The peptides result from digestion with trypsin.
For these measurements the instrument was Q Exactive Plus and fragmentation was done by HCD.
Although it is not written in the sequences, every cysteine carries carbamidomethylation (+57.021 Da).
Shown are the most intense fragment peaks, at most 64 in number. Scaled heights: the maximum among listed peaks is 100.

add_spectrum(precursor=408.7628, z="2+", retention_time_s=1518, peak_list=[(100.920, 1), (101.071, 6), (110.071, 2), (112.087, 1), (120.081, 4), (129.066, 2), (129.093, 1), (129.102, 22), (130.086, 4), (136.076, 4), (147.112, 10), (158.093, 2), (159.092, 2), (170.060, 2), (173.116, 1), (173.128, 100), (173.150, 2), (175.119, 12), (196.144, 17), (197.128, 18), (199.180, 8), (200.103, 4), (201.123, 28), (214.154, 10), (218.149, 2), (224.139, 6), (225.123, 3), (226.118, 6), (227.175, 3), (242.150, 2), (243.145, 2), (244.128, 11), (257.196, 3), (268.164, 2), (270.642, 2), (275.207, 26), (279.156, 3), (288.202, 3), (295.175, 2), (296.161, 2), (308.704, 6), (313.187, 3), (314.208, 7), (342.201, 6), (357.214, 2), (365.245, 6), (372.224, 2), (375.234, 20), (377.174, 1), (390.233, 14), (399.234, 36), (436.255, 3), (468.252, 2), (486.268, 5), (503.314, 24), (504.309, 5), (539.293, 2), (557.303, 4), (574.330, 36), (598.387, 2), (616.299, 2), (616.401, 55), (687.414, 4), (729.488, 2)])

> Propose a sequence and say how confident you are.
SLLIDKK
Probability: 99%

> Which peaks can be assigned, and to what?
173.128 [a2]; 616.401 [y5]; 201.123 [b2]; 275.207 [y2]; 503.314 [y4]; 129.102 [y1-H2O]; 390.233 [y3]; 244.128 [internal DK]; 147.112 [y1]; 199.180 [internal LL-CO]; 314.208 [b3]; 308.704 [y5^2]; 365.245 [y6^2]; 342.201 [internal LID]; 130.086 [y1-NH3]; 227.175 [internal LL]; 257.196 [y2-H2O]; 357.214 [internal IDK]; 372.224 [y3-H2O]; 729.488 [y6]; 598.387 [y5-H2O]

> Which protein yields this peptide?
AIG1-type G domain-containing protein (AXG93_3559s1010, A0A176WN24), residues 349 to 355 (shared; other genes: 1).

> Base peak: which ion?
m/z 173.128 represents a2, namely the first 2 residues (SL), charge 1+, minus CO.

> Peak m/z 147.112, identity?
The signal at m/z 147.112 is annotated y1: the last residue (K), charge 1+.

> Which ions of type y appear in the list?
y1, y2, y3, y4, y5 and y6.